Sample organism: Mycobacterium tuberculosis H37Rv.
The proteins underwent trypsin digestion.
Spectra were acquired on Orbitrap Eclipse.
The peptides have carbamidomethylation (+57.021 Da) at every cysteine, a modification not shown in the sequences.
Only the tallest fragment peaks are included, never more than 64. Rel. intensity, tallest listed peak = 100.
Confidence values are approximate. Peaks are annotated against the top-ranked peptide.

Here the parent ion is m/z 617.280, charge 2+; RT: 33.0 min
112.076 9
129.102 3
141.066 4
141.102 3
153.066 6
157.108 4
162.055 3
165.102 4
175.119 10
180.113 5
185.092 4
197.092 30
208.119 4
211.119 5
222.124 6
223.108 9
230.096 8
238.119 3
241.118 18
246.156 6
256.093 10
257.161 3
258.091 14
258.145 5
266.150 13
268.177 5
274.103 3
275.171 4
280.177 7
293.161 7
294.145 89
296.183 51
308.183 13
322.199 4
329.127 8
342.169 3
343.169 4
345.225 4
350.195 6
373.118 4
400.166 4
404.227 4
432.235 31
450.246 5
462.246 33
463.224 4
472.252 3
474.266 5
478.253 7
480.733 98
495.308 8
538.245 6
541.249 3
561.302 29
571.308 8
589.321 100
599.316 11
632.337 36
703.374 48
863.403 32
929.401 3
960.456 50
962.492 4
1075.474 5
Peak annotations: y1 175.119 | y2 246.156 | y3 345.225 | y4 474.266 | y5 561.302 | y6 632.337 | y7 703.374 | y8 863.403 | y9 960.456 | y9++ 480.733 | y10 1075.474 | y10++ 538.245 | b3 274.103 | y1-H2O 157.108 | b2-H2O 141.066 | b3-H2O 256.093 | internal PCA 329.127 | internal DPC 373.118 | internal PCAA 400.166
Peptide call: ASDPCAASEVAR, 99%
Modifications: only the fixed ones; Share of listed intensity explained: 39%; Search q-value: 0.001; From protein: Heme-binding protein Rv0203 (Rv0203, I6X8R5); Location: 37-48; Species: Mycobacterium tuberculosis; Observed mass: 1232.545 Da; Cleavage: one end was not made by the enzyme